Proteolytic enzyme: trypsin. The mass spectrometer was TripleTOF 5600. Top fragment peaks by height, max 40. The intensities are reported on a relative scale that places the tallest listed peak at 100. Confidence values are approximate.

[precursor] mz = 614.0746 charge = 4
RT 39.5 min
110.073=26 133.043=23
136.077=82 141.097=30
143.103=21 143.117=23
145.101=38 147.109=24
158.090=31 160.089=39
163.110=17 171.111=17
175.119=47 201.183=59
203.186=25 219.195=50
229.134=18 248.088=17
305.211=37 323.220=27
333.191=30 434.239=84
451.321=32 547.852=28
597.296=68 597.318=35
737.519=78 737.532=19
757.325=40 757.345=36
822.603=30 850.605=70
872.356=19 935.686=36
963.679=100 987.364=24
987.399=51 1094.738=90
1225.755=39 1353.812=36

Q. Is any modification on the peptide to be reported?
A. Yes, this peptide has an iTRAQ 8-plex tag on the N-terminus, an iTRAQ 8-plex tag on K1 and carbamidomethylation on C11.

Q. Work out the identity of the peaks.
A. 175.119 (y(1)) | 333.191 (y(3)) | 434.239 (y(4)) | 597.296 (y(5)) | 757.325 (y(6)) | 872.356 (y(7)) | 987.399 (y(8)) | 737.519 (b(1)) | 850.605 (b(2)) | 963.679 (b(3)) | 1094.738 (b(4)) | 1225.755 (b(5)) | 1353.812 (b(7)) | 158.090 (y(1)-NH3) | 822.603 (a(2)) | 935.686 (a(3)) | 143.117 (int GI-CO) | 171.111 (int GI) | 133.043 (immonium C(cam)) | 136.077 (immonium Y) | 305.211 (intact tag)

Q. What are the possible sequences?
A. [iTRAQ8plex]-K[iTRAQ8plex]LLMMAGIDDC[Carbamidomethyl]YTSAR 99%

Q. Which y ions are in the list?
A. y1, y3, y4, y5, y6, y7 and y8.